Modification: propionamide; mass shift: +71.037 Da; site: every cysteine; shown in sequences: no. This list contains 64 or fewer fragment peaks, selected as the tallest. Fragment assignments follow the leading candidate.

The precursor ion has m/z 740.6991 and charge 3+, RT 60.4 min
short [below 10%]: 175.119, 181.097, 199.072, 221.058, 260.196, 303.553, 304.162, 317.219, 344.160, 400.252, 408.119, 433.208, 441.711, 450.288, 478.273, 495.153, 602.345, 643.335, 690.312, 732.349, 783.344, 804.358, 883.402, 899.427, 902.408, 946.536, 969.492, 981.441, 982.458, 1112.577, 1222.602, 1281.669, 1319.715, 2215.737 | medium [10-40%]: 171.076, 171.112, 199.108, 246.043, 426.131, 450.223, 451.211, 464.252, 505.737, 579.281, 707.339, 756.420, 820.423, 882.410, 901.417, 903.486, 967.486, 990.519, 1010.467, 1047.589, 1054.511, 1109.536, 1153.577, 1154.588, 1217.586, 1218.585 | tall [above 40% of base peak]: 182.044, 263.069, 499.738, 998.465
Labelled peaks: 175.119 -> y1; 304.162 -> y2; 433.208 -> y3; 441.711 -> b8^2; 451.211 -> y7^2; 478.273 -> b4; 499.738 -> y8^2; 505.737 -> b9^2; 804.358 -> y6; 882.410 -> b8; 883.402 -> y7-H2O; 901.417 -> y7; 981.441 -> y8-NH3; 998.465 -> y8; 1010.467 -> b9; 1109.536 -> b10; 1222.602 -> b11
Peptide matches:
1. VQIHSMADQVLPPGWQEER | 99%
Modified residues: none
Explained intensity: 34%
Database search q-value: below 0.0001
Protein: Amine oxidase (AOC1, Q3MHQ1)
Residues the ladder does not order: V1-H4, S5-D8, G14-Q16
Another precursor seems to contribute: DM[+15.9949]YSFLQDM[+15.9949]GLK [z=2] - 260.196 -> y2; 263.069 -> b2; 317.219 -> y3; 426.131 -> b3; 464.252 -> y4; 579.281 -> y5; 707.339 -> y6; 820.423 -> y7; 967.486 -> y8; 1217.586 -> y10

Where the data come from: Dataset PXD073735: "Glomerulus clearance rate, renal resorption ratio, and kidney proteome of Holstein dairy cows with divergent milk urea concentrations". Sample source (organism): Bos taurus. Experimental condition: strain: German Holstein; material: kidney cortex and medulla; medium: total mixed ration, 15% crude protein. The proteins had been digested by trypsin. Spectra were acquired on Q Exactive HF.